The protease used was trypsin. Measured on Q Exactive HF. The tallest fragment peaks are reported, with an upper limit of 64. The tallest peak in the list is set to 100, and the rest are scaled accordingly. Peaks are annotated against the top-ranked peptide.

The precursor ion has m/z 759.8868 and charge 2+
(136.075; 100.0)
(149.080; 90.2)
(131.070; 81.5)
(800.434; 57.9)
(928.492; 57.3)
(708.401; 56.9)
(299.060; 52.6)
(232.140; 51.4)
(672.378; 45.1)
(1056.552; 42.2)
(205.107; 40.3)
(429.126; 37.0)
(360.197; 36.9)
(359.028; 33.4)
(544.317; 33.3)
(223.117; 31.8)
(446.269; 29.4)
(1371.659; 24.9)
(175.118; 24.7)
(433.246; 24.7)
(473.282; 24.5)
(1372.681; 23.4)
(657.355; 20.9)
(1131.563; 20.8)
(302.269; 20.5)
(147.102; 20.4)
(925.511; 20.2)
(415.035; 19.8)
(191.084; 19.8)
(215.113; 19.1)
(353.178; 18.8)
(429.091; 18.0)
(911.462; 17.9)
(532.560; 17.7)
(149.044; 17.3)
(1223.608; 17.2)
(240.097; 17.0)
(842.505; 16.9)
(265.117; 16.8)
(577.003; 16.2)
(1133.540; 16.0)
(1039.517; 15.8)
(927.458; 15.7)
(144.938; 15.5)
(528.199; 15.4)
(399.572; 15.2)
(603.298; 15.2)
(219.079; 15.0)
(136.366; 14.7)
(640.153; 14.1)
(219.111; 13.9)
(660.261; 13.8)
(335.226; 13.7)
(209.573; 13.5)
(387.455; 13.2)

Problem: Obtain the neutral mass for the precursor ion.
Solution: Neutral mass = 2 × (m/z − 1.00728) = 1517.759 Da.

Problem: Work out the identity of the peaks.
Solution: y1 +R 175.118, y2 +G 232.140, y3 +Q 360.197, y4 +L 473.282, y5 +A 544.317, y6 +Q 672.378, y7 +Q 800.434, y8 +Q 928.492, y9 +Q 1056.552, y2-NH3 215.113, y8-NH3 911.462, y9-NH3 1039.517, imm(Y) 136.075

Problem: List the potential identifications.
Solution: LGYEQQQQALQGR
ID confidence: 99%
Alternative assignments: -

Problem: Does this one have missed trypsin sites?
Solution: No site was missed.

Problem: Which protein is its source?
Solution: Retinoic acid-induced protein 1 (Rai1, Q61818), residues 267 to 279.

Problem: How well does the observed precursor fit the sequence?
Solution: The deviation from the calculated m/z of 759.8866 is +0.3 ppm.

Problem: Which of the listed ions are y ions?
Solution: y1, y2, y3, y4, y5, y6, y7, y8 and y9.